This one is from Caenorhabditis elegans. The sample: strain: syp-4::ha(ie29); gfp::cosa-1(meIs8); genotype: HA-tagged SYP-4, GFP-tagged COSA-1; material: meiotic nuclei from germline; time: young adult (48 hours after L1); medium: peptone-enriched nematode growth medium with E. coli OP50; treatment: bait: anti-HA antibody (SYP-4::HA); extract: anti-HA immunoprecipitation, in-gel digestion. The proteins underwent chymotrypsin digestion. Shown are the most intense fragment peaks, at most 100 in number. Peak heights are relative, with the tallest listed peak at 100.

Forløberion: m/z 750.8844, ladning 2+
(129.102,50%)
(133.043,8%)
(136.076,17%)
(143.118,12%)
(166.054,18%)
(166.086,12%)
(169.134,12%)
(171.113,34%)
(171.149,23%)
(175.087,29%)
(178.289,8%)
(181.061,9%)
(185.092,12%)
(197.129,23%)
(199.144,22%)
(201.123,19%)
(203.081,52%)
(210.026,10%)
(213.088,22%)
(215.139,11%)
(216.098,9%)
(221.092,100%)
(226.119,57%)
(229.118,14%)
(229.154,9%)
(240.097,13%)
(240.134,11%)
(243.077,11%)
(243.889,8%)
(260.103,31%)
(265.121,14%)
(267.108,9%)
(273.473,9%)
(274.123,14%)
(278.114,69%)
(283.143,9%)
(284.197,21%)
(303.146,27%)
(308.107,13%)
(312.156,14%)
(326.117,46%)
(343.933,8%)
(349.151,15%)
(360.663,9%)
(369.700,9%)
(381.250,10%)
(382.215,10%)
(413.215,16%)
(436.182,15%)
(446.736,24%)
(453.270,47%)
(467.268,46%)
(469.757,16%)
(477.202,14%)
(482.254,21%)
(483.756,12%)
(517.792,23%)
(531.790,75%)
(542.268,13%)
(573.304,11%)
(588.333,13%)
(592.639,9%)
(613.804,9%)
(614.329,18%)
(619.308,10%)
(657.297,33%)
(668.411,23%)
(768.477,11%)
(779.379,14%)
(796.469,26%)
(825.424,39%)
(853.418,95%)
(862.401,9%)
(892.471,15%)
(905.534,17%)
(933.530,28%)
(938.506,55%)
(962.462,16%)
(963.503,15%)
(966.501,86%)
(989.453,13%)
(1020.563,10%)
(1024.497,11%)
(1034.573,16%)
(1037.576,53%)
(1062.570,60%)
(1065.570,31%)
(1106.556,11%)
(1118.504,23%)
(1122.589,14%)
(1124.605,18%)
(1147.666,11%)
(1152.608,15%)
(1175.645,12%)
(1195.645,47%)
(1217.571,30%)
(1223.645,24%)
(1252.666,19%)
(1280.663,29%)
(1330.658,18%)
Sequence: VAIVERQHEIC(+57.02)F, 0.99
PTMs: carbamidomethylation on C11 | Calculated mass: 1499.7555 Da | Precursor mass error: -0.8 ppm | Matched intensity: 24% | Backbone bonds with an ion: 9 of 11 | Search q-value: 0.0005 | From protein: Vitellogenin-6 (vit-6, P18948) | Protein positions: 1559-1570 | Organism: Caenorhabditis elegans | Neutral mass: 1499.754 Da | Order not shown by the fragments: V1-A2, E5-R6
Identified fragments: 133.04 is C(cam) immonium | 143.12 is a2 | 166.09 is y1 | 171.11 is b2 | 284.20 is b3 | 308.11 is y2-H2O | 326.12 is y2 | 467.27 is b8++ | 531.79 is b9++ | 588.33 is b10++ | 668.41 is b6 | 768.48 is a7 | 796.47 is b7 | 905.53 is a8 | 933.53 is b8 | 1034.57 is a9 | 1062.57 is b9 | 1118.50 is y8 | 1147.67 is a10 | 1175.65 is b10 | 1217.57 is y9 | 1330.66 is y10